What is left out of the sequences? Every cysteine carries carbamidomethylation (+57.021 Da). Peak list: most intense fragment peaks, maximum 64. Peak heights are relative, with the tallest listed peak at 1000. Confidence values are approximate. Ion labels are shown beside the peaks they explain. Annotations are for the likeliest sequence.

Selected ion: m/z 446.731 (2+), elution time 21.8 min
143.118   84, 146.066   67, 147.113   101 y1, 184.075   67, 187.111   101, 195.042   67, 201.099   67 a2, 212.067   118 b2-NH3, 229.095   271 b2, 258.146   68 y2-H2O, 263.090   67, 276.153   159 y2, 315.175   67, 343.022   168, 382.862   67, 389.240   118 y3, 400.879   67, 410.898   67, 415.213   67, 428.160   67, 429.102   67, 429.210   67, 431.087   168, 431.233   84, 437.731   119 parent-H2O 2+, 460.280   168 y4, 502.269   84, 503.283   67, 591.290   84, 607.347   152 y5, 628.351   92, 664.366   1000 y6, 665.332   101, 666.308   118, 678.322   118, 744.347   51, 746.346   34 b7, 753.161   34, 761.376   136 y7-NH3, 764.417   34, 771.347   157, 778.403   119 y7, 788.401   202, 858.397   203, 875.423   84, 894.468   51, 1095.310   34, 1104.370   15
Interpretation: NNGFAIEK
Confidence: very strong
Mods: none | Intensity explained: 47% | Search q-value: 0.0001 | Protein's organism: Actinidia chinensis | Stretches of unproven order: none

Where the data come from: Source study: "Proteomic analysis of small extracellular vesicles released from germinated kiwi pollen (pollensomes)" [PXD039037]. The sample under study is from Actinidia chinensis. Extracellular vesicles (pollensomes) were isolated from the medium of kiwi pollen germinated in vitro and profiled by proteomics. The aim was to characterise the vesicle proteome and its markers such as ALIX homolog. Recorded for this sample: material: extracellular vesicles from pollen; treatment: germinated pollen; medium: germination medium (10% sucrose, boric acid, calcium nitrate). The sample was digested using trypsin. Mass spectrometer: TripleTOF 6600.